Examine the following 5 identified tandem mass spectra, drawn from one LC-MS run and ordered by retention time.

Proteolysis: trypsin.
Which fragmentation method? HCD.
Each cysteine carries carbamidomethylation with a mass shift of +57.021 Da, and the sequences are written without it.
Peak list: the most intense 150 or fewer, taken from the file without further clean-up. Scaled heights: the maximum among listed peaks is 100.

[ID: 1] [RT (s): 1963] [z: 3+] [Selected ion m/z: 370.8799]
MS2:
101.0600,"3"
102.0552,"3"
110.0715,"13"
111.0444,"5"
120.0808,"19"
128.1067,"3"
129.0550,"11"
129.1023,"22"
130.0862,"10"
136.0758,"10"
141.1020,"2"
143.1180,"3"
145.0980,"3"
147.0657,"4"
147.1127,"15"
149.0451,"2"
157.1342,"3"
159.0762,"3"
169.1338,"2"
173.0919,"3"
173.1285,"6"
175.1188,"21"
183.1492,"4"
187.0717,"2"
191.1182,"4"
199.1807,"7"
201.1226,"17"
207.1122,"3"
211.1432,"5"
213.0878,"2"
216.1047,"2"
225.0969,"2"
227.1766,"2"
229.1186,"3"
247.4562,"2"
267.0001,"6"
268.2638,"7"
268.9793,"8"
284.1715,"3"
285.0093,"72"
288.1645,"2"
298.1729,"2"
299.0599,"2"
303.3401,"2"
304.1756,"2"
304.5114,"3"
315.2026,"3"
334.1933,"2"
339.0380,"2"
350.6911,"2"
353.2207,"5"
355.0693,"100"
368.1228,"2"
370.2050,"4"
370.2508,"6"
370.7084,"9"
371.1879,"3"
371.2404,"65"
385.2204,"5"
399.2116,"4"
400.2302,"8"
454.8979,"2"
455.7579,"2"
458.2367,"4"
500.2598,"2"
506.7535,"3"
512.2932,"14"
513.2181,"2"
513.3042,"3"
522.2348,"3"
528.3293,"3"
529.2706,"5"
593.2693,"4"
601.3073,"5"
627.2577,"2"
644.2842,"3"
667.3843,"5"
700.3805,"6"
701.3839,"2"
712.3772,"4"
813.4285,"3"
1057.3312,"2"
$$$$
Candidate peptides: {"VTPIVTHSTR": "90%"}
Matched peaks:
175.1188: y1
500.2598: y4
601.3073: y5
700.3805: y6
350.6911: y6^2
455.7579: y8^2
304.1756: y8^3
201.1226: b2
298.1729: b3
173.1285: a2
110.0715: imm(H)
701.3839: y6+i

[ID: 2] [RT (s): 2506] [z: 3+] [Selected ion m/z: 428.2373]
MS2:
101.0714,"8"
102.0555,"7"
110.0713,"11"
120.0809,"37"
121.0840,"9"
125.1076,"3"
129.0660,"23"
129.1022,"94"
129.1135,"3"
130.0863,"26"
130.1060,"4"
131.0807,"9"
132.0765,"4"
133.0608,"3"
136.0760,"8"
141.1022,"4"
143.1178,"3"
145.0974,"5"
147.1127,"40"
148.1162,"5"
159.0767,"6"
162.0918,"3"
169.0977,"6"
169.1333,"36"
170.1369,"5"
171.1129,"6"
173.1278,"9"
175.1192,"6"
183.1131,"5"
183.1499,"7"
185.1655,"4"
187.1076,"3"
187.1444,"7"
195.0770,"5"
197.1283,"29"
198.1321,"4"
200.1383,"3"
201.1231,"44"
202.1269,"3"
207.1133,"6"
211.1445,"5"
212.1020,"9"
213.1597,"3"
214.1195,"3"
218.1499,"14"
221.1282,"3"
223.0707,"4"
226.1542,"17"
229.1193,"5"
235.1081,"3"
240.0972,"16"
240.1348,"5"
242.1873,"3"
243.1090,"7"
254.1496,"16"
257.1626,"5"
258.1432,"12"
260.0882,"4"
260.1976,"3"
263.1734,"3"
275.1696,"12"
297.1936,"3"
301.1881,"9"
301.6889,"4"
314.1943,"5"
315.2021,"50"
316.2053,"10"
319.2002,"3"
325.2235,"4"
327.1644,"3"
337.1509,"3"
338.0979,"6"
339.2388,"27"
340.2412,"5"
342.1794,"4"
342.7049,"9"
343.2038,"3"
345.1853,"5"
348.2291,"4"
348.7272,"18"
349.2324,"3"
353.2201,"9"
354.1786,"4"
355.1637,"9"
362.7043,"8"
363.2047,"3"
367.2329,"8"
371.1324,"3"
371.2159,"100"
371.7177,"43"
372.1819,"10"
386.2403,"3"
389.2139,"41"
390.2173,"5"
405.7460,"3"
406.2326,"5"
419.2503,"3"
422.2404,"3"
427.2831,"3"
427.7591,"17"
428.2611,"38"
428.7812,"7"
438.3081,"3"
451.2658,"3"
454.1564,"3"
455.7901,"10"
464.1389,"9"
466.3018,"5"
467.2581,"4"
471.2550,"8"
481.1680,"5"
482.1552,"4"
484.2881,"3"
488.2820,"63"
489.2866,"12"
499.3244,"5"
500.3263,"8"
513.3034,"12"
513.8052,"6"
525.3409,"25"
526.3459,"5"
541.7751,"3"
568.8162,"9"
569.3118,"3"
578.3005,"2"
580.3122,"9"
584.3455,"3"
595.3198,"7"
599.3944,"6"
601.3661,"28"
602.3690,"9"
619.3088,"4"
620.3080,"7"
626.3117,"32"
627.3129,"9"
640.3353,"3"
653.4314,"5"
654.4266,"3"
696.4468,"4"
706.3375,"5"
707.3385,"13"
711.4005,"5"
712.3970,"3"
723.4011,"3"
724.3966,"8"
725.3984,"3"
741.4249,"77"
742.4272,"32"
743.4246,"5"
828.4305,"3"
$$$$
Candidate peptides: {"EQDGSLKPLPAK": "99%"}
Matched peaks:
147.1127: y1
218.1499: y2
315.2021: y3
525.3409: y5
263.1734: y5^2
653.4314: y6
455.7901: y9^2
513.3034: y10^2
129.1022: y1-H2O
130.0863: y1-NH3
200.1383: y2-H2O
201.1231: y2-NH3
297.1936: y3-H2O
568.8162: y11-NH3^2
240.0972: b2-H2O
102.0555: a1
101.0714: imm(Q)
130.1060: y1-H2O+i
148.1162: y1+i
202.1269: y2-NH3+i
316.2053: y3+i
513.8052: y10^2+i
526.3459: y5+i

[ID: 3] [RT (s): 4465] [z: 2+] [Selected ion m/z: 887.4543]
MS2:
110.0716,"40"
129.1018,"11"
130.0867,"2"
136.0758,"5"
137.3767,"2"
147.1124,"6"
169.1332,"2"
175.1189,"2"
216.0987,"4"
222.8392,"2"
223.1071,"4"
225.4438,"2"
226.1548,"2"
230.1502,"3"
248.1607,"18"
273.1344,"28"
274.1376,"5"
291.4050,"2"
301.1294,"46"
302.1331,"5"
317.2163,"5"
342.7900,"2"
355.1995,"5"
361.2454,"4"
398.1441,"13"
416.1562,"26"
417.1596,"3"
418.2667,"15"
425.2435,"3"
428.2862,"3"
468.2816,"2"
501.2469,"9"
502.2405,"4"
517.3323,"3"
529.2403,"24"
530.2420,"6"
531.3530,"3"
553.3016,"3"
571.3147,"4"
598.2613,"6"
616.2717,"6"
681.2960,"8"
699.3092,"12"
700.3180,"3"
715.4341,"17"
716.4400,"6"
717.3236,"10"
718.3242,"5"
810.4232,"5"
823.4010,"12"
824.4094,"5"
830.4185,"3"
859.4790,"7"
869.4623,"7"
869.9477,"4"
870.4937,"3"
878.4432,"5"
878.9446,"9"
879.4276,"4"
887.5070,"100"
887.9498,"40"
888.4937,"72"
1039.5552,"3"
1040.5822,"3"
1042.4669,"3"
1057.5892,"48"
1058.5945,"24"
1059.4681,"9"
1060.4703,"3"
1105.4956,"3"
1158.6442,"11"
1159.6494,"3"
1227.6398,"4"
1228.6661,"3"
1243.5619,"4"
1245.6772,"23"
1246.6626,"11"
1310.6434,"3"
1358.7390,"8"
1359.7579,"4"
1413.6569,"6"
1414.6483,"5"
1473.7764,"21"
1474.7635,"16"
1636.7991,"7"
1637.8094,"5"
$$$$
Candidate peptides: {"HYDISTPTGSPSIGITK": "99%"}
Matched peaks:
147.1124: y1
248.1607: y2
361.2454: y3
418.2667: y4
531.3530: y5
715.4341: y7
859.4790: y9
1057.5892: y11
1158.6442: y12
1245.6772: y13
1358.7390: y14
1473.7764: y15
301.1294: b2
416.1562: b3
529.2403: b4
616.2717: b5
717.3236: b6
1059.4681: b10
1243.5619: b12
1413.6569: b14
129.1018: y1-H2O
130.0867: y1-NH3
230.1502: y2-H2O
571.3147: y12-NH3^2
1227.6398: y13-H2O
810.4232: y16-NH3^2
398.1441: b3-H2O
598.2613: b5-H2O
699.3092: b6-H2O
273.1344: a2
501.2469: a4
878.4432: precursor-H2O^2
878.9446: precursor-NH3^2
355.1995: internal PSIG
468.2816: internal PSIGI
110.0716: imm(H)
136.0758: imm(Y)
274.1376: a2+i
302.1331: b2+i
417.1596: b3+i
530.2420: b4+i
700.3180: b6-H2O+i
716.4400: y7+i
718.3242: b6+i
1058.5945: y11+i
1060.4703: b10+i
1159.6494: y12+i
1414.6483: b14+i

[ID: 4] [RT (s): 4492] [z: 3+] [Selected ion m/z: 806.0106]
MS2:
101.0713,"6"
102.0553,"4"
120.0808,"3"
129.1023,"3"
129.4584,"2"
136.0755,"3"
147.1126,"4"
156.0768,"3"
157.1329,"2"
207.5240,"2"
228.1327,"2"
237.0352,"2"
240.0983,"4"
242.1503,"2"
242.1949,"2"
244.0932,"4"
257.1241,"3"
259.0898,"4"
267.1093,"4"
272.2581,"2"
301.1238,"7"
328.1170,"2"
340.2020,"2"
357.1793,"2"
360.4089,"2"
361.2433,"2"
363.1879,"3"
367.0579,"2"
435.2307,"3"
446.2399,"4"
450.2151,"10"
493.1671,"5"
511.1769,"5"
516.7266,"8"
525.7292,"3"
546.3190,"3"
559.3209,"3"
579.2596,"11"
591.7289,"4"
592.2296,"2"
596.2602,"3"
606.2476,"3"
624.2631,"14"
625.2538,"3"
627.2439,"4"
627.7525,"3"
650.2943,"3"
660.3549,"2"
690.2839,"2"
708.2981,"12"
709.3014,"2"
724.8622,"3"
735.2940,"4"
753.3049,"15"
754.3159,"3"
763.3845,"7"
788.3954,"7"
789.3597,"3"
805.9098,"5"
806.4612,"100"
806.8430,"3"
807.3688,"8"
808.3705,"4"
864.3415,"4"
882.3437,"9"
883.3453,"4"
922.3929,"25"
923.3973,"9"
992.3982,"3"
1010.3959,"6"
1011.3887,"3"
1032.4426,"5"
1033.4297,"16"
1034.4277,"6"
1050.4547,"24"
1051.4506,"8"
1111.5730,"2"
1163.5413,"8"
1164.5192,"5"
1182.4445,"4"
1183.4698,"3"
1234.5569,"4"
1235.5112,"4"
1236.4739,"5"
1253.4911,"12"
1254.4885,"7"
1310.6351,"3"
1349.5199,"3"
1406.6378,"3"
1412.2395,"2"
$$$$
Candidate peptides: {"EHDEIEEQGDALQDVEESSEK": "99%"}
Matched peaks:
147.1126: y1
363.1879: y3
450.2151: y4
579.2596: y5
708.2981: y6
922.3929: y8
1050.4547: y9
525.7292: y9^2
1163.5413: y10
1234.5569: y11
1406.6378: y13
267.1093: b2
511.1769: b4
624.2631: b5
753.3049: b6
882.3437: b7
1010.3959: b8
1182.4445: b10
591.7289: b10^2
1253.4911: b11
627.2439: b11^2
129.1023: y1-H2O
690.2839: y6-H2O
789.3597: y7-H2O
1032.4426: y9-H2O
1033.4297: y9-NH3
516.7266: y9-H2O^2
493.1671: b4-H2O
606.2476: b5-H2O
735.2940: b6-H2O
864.3415: b7-H2O
992.3982: b8-H2O
1236.4739: b11-NH3
1349.5199: b12-NH3
102.0553: a1
242.1503: internal LQ
244.0932: internal QD
259.0898: internal EE
101.0713: imm(Q)
592.2296: b10^2+i
709.3014: y6+i
883.3453: b7+i
923.3973: y8+i
1034.4277: y9-NH3+i
1051.4506: y9+i
1254.4885: b11+i

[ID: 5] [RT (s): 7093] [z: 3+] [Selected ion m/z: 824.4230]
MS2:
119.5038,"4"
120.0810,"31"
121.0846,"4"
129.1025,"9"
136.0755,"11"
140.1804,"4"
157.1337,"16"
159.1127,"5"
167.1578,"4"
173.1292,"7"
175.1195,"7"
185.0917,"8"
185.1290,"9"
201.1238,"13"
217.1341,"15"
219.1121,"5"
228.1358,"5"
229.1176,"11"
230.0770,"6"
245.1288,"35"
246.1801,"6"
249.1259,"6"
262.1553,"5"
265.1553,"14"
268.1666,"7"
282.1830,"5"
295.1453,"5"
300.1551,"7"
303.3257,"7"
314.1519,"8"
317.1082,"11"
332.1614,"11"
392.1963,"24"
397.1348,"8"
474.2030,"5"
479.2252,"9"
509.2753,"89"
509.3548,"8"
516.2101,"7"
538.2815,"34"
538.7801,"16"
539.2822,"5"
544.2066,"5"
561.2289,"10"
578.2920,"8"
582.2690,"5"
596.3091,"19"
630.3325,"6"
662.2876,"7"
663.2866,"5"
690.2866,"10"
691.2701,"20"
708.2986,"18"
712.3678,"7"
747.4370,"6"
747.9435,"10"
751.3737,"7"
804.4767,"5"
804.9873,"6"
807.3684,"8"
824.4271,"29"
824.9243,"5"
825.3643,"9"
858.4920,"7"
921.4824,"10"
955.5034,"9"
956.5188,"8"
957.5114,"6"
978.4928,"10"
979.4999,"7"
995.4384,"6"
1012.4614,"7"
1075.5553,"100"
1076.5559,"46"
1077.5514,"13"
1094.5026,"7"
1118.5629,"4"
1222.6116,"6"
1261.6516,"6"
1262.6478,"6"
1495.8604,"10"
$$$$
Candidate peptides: {"DLAANNLNGEVVSVPGGLQSDFVR": "90%"}
Matched peaks:
175.1195: y1
751.3737: y6
921.4824: y8
978.4928: y9
1075.5553: y10
538.2815: y10^2
1261.6516: y12
229.1176: b2
300.1551: b3
712.3678: b7
1012.4614: b10
995.4384: b10-NH3
1094.5026: b11-NH3
201.1238: a2
824.4271: precursor^3
228.1358: internal GGL
120.0810: imm(F)
121.0846: imm(F)+i
538.7801: y10^2+i
539.2822: y10^2+2i
979.4999: y9+i
1076.5559: y10+i
1077.5514: y10+2i
1262.6478: y12+i